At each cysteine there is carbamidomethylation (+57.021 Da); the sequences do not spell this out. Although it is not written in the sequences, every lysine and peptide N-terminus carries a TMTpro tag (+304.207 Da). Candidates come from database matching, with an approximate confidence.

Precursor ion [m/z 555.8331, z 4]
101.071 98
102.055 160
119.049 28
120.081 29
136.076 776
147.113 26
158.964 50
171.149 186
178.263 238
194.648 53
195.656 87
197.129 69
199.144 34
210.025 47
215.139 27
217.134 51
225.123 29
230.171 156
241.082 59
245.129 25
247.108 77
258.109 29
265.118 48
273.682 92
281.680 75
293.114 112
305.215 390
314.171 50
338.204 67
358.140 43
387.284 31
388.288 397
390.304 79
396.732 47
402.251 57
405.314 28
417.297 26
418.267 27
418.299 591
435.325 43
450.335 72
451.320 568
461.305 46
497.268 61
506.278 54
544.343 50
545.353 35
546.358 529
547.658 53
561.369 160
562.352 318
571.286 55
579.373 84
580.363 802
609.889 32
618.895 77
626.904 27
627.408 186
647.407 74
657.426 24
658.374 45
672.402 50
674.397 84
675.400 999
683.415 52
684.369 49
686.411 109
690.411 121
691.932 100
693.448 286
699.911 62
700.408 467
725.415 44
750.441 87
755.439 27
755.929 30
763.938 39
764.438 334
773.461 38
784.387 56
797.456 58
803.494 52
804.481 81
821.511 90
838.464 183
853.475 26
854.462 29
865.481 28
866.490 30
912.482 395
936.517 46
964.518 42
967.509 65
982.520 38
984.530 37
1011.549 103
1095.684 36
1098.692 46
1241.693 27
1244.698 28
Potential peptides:
* IQEYEKQLEK - 99%
Mass error: +2.2 ppm
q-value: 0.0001
Protein: ATP synthase peripheral stalk subunit d, mitochondrial (Atp5pd, Q9DCX2)
Location: 112-121
Order taken from the database: none
Interpreted peaks: [(101.071, "Imm-Q"), (102.055, "Imm-E"), (136.076, "Imm-Y"), (258.109, "int(QE)"), (265.118, "int(EY-CO)"), (281.680, "y2-H2O++"), (293.114, "int(EY)"), (305.215, "tag ion"), (390.304, "a1"), (402.251, "y4-H2O++"), (418.299, "b1"), (451.320, "y1"), (546.358, "b2"), (561.369, "int(KQ)"), (562.352, "y2-H2O"), (580.363, "y2"), (618.895, "y5-NH3++"), (627.408, "y5++"), (647.407, "a3"), (658.374, "b3-NH3"), (672.402, "int(EKQ-H2O)"), (675.400, "b3"), (683.415, "y6-NH3++"), (690.411, "int(EKQ)"), (691.932, "y6++"), (693.448, "y3"), (700.408, "b6++"), (725.415, "int(YEK)"), (755.439, "b7-H2O++"), (755.929, "b7-NH3++"), (764.438, "b7++"), (773.461, "y7++"), (803.494, "y4-H2O"), (804.481, "y4-NH3"), (821.511, "y4"), (838.464, "b4"), (853.475, "int(YEKQ)"), (854.462, "int(EYEK)"), (967.509, "b5")]

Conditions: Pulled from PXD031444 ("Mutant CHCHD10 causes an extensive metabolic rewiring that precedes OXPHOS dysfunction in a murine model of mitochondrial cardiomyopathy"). Sample origin: Mus musculus. Experimental condition: material: heart. The peptides result from digestion with trypsin. The instrument was Orbitrap Fusion Lumos, and the fragmentation method was HCD.